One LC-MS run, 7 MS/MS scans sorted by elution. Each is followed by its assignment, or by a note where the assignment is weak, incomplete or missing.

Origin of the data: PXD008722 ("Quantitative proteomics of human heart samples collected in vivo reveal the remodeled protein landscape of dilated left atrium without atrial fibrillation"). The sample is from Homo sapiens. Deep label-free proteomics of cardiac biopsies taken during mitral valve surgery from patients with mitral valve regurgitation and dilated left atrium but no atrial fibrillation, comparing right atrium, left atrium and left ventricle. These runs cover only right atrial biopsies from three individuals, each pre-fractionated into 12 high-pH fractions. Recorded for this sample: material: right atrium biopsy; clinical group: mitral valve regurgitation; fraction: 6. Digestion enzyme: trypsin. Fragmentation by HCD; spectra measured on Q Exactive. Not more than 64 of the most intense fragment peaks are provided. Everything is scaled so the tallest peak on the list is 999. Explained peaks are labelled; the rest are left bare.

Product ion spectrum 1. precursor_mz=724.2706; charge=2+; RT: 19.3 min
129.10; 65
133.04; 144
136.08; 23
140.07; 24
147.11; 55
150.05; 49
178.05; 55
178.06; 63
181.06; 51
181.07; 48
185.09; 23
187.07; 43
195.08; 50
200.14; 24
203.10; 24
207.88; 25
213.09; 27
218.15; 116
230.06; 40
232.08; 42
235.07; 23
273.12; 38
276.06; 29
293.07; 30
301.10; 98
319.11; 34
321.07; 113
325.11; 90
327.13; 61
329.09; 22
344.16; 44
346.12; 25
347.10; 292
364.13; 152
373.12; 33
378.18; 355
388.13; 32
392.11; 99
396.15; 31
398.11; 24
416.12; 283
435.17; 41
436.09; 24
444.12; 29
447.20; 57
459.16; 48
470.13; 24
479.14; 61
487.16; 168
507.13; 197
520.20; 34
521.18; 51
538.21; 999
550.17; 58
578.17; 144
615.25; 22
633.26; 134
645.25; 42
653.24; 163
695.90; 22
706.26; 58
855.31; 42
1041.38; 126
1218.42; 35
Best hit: unassigned

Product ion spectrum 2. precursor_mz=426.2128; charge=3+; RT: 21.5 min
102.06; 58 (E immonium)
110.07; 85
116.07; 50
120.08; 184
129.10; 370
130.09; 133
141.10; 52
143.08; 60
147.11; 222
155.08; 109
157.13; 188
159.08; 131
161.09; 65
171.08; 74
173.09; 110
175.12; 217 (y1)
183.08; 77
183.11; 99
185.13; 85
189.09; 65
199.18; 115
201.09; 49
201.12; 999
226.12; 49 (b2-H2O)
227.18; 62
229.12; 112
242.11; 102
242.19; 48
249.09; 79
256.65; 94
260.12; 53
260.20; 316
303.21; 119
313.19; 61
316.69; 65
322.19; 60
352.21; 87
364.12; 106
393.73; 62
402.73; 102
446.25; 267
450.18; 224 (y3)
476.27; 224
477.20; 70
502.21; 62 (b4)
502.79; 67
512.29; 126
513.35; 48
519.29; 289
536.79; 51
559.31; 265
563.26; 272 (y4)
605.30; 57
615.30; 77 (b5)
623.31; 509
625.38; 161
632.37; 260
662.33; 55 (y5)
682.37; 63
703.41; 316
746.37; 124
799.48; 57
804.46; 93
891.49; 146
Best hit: DKEEIVIC(cam)DR
Conf.: favoured

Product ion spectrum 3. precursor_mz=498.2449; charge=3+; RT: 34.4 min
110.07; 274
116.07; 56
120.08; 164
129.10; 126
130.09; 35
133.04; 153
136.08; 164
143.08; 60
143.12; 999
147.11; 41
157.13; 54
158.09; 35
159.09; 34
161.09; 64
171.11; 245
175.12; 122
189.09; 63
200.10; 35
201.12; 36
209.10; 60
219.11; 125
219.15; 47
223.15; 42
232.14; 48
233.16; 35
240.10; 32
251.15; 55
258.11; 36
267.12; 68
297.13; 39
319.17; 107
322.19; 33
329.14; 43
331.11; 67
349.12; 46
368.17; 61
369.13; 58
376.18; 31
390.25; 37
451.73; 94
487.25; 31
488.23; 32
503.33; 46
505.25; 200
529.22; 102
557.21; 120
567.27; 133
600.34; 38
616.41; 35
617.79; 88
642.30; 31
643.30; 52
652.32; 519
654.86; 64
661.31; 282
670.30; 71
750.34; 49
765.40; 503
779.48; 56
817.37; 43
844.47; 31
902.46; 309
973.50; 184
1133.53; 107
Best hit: unassigned

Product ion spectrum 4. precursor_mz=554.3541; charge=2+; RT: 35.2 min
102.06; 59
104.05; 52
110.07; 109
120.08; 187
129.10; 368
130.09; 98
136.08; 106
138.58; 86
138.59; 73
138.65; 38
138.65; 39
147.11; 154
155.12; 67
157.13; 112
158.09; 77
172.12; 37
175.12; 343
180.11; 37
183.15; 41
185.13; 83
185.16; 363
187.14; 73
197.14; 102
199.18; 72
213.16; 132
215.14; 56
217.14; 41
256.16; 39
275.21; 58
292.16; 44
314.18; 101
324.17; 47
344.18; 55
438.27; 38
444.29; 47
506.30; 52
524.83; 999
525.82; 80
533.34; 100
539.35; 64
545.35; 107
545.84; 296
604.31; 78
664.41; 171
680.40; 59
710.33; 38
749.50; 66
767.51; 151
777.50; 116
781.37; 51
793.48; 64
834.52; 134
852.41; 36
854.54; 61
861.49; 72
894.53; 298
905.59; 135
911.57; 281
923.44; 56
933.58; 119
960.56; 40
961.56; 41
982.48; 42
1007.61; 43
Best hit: not identified

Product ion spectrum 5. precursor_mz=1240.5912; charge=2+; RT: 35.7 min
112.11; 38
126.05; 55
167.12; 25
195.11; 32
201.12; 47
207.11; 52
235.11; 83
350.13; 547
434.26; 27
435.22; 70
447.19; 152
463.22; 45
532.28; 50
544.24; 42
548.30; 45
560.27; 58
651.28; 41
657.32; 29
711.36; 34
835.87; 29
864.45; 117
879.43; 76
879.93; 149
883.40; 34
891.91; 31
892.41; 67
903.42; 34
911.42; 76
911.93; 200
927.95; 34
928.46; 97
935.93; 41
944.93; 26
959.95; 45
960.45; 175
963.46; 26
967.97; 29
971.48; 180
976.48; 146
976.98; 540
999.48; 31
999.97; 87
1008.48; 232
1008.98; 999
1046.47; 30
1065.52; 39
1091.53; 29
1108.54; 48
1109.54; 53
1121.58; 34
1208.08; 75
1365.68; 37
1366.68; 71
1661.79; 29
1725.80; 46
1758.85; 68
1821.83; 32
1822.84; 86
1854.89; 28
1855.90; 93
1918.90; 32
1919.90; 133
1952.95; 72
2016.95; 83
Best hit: none found

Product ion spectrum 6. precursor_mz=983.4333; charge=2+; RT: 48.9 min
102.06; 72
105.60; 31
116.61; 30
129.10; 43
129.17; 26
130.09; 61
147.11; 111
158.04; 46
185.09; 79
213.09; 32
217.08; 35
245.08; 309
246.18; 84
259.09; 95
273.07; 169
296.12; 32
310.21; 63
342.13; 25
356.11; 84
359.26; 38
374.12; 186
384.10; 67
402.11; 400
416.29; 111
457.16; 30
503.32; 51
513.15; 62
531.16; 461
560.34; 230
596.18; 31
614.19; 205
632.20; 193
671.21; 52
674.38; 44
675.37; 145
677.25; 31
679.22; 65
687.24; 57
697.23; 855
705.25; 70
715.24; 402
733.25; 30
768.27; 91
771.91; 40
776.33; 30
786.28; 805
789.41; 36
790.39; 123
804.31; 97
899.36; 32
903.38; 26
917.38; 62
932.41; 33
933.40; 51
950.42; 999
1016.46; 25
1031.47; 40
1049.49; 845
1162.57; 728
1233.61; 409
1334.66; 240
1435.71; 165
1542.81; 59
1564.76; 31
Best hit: no reliable match

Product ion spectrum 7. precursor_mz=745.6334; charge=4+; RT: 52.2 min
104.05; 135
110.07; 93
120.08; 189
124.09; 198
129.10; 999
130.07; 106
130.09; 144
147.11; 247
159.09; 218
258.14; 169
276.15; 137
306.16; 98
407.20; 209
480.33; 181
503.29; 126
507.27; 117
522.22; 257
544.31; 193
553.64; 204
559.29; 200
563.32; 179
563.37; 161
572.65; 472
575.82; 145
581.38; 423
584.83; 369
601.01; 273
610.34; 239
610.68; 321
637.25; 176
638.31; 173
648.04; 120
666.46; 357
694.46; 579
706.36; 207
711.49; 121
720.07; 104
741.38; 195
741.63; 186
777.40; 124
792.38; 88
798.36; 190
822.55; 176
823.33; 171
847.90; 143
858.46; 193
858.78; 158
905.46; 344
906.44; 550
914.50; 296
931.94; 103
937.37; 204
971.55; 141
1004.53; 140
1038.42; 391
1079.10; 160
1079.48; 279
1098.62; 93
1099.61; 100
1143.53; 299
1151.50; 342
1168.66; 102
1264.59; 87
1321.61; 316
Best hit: unknown